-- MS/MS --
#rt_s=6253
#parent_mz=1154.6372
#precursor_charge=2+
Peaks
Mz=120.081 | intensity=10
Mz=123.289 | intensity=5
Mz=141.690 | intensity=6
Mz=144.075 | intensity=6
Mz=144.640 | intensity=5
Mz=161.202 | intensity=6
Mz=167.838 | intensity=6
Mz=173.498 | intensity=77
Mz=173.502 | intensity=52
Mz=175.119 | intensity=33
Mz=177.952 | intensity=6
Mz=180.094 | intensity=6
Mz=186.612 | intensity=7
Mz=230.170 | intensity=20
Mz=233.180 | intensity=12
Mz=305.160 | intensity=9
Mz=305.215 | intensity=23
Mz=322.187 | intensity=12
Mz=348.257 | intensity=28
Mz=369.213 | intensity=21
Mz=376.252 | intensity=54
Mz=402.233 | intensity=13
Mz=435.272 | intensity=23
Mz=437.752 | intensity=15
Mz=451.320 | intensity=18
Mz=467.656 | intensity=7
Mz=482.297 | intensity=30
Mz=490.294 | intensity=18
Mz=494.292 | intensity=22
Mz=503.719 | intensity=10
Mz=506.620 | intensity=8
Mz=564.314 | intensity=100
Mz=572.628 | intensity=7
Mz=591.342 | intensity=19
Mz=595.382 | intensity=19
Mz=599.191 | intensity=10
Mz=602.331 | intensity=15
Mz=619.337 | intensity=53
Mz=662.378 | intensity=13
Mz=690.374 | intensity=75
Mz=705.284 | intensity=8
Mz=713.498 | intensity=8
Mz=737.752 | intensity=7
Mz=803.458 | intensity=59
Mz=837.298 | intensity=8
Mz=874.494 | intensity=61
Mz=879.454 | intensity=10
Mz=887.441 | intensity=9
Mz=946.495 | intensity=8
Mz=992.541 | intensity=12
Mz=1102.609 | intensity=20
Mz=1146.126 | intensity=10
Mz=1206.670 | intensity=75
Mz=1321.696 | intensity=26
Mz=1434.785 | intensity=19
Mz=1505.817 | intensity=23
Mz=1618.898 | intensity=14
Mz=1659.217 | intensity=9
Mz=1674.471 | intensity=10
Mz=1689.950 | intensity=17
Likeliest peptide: (+304.21)-ANEALAIDTLLISDELFR
Assignment confidence: confident
Other possibilities: none
PTMs: a TMTpro tag on the N-terminus
Share of listed intensity explained: 63%
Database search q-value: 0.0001
Protein match: Protein pelota homolog (Pelo, Q5XIP1)
Observed mass: 2307.260 Da
Order not shown by the fragments: T9-L10, I12-D14
Assignments: 120.081 (immonium F); 175.119 (y1); 305.160 (y2-NH3); 305.215 (intact tag); 322.187 (y2); 348.257 (a1); 376.252 (b1); 435.272 (y3); 490.294 (b2); 564.314 (y4); 591.342 (a3); 619.337 (b3); 662.378 (a4); 690.374 (b4); 803.458 (b5); 874.494 (b6); 879.454 (y7); 992.541 (y8); 1102.609 (b8); 1146.126 (precursor-NH3++); 1206.670 (y10); 1321.696 (y11); 1434.785 (y12); 1505.817 (y13); 1618.898 (y14); 1689.950 (y15)

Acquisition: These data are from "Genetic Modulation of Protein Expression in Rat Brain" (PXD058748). The sample originates from Rattus norvegicus. The proteins had been digested by trypsin. Fragmentation was carried out by HCD, with Orbitrap Fusion as the instrument.